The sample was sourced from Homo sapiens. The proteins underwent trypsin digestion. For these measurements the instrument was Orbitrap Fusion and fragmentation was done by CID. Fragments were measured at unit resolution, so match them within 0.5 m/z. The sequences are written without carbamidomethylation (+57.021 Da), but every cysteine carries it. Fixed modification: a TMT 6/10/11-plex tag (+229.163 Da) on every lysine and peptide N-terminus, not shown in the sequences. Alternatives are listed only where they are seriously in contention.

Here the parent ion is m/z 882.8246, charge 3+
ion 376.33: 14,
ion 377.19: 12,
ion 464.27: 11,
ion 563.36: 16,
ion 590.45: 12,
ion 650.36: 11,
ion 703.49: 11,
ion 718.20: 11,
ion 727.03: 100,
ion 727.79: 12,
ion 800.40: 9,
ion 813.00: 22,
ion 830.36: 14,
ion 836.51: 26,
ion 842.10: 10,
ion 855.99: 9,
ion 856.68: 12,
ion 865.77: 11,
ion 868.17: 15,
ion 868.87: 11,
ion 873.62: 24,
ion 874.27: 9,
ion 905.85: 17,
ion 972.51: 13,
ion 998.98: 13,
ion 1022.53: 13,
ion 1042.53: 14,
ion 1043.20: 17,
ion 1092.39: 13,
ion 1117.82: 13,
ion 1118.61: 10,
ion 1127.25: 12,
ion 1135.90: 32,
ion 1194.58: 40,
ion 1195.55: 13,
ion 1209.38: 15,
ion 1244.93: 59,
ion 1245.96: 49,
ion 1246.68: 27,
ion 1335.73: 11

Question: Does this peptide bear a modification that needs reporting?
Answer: Nope.

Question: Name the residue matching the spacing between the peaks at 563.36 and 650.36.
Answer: Observed 87.00, residue mass 87.03, matched to serine (S).

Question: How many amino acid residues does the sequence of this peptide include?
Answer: Number of residues: 19.

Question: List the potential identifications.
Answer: FSVSGEGEGDATYGKLTLK
Probability correct: 0.99

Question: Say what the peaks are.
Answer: 727.03 (y9++), 1194.58 (b10), 1135.90 (y18++), 836.51 (b6), 813.00 (y11++), 563.36 (b3), 1042.53 (y16++), 376.33 (y1), 972.51 (b15++), 1117.82 (y6), 1195.55 (b10 13C), 1022.53 (b8), 998.98 (y15++), 1092.39 (y17++), 590.45 (y3), 718.20 (y9-H2O++), 650.36 (b4), 703.49 (y4), 464.27 (b2)

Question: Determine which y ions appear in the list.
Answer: y1, y3, y4, y6, y9, y11, y15, y16, y17 and y18.

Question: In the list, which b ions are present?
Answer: b2, b3, b4, b6, b8, b10 and b15.